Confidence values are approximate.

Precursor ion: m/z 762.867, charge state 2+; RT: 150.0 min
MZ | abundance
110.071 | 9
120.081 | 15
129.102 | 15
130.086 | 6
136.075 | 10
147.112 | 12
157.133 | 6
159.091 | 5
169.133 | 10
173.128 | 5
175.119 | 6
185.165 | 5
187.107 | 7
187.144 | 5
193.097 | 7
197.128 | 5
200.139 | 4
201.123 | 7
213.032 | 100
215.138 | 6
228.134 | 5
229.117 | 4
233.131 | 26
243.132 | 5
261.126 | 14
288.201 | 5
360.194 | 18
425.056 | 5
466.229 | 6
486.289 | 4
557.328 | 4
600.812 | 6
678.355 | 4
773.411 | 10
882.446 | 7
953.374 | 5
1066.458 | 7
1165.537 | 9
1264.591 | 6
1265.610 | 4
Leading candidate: M(+15.99)IVVIEDQDGFDK, 99%
Elemental formula: C66H105N15O24S
Monoisotopic mass: 1523.7178 Da
Explained intensity: 36%
Bond coverage: 6 of 12
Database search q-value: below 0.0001
Protein match: Thioredoxin (txna, Q7ZUI4)
Protein's organism: Danio rerio
Neutral mass: 1523.719 Da
Peak labels: immonium F 120.081; y1-H2O 129.102; y1-NH3 130.086; y1 147.112; b2-CH4SO 197.128; a2 233.131; b2 261.126; b3 360.194; y4 466.229; y8 953.374; y9 1066.458; y10 1165.537; y11 1264.591

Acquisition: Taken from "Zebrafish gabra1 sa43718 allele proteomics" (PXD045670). Biological source: Danio rerio. Digest: trypsin. Data acquired on Q Exactive.